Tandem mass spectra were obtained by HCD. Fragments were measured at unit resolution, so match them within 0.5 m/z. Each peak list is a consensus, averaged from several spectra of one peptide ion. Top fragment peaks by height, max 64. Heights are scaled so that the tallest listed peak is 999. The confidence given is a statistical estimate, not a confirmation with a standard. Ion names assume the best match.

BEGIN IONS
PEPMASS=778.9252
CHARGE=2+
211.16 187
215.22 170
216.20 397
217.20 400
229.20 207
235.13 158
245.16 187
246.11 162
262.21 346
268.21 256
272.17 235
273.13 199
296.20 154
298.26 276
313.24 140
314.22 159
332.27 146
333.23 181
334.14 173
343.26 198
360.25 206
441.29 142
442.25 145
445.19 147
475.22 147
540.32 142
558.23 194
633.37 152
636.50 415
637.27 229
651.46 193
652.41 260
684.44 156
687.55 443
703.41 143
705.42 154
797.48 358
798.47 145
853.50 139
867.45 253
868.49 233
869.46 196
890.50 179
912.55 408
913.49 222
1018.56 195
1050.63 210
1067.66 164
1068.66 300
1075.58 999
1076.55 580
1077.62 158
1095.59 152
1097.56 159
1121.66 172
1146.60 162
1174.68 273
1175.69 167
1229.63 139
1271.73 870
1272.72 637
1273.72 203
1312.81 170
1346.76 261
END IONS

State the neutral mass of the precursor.
It comes to 1555.836 Da, via (m/z − 1.00728) × 2.

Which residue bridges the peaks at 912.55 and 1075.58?
The step is 163.03; tyrosine (Y) has residue mass 163.06 and matches it.

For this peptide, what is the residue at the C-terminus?
R = arginine.

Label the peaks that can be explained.
* 272.17 = y2 +PR
* 343.26 = y3 +A
* 684.44 = y6 +NNL
* 797.48 = y7 +L
* 912.55 = y8 +D
* 1075.58 = y9 +Y
* 1174.68 = y10 +V
* 1271.73 = y11 +P
* 636.50 = y11^2
* 268.21 = b3-H2O
* 798.47 = y7 M+1
* 913.49 = y8 M+1
* 1076.55 = y9 M+1
* 1175.69 = y10 M+1
* 1272.72 = y11 M+1

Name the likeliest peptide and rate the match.
1. ATLPVYDLNNLAPR - secure, 99%

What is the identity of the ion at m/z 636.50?
The peak at m/z 636.50 comes from y11^2, that is, the last 11 residues (PVYDLNNLAPR), charge 2+.